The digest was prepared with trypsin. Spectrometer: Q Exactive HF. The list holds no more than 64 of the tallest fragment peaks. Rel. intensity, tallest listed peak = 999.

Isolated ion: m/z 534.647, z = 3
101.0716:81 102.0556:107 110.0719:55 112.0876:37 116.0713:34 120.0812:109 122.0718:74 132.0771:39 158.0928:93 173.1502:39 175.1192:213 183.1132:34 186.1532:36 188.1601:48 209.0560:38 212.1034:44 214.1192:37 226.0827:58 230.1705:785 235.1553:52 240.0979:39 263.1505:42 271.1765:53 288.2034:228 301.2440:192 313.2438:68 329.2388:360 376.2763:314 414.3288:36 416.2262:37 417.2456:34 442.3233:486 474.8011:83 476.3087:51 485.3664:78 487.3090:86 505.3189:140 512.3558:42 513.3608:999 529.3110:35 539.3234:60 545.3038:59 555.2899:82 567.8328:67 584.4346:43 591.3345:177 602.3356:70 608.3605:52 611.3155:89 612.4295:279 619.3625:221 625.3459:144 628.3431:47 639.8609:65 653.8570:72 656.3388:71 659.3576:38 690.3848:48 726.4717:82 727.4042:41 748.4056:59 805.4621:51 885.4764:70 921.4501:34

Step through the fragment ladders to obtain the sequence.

Precursor m/z 534.647 at 3+ works out to 1600.919 Da neutral mass.

From a start of water plus a proton (19.018), the y ions read from the C-terminal end:
y1 376.2763: +357.2585 = K(+229.16)
y2 505.3189: +129.0426 = E
y3 619.3625: +114.0436 = N
y4 748.4056: +129.0431 = E
Interval from the last y ion to the full peptide (MH+): 853.52 = an unresolved gap

Take a proton (1.007) as the start and read the b series from the N-terminus:
b1 329.2388: +328.2315 = V with the terminal +229.16
b2 442.3233: +113.0845 = L/I
b3 513.3608: +71.0375 = A
b4 612.4295: +99.0687 = V
b5 726.4717: +114.0422 = N

The complement of y 748.4056 lies 128.06 from b 726.4717: Q

The peptide assignment is [TMT6plex]-VLAVNQENEK[TMT6plex], for which the calculated mass is 1600.919 Da. The steps do not tell L from I, so the letters chosen there are not shown by the ladders.

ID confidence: 0.99
Matched peaks: [(376.2763, "y1"), (505.3189, "y2"), (619.3625, "y3"), (748.4056, "y4"), (329.2388, "b1"), (442.3233, "b2"), (513.3608, "b3"), (612.4295, "b4"), (726.4717, "b5"), (487.3090, "y2-H2O"), (602.3356, "y3-NH3"), (628.3431, "y9-H2O++"), (301.2440, "a1"), (414.3288, "a2"), (485.3664, "a3"), (584.4346, "a4"), (214.1192, "VN internal"), (101.0716, "Q immonium"), (102.0556, "E immonium"), (230.1705, "intact tag")]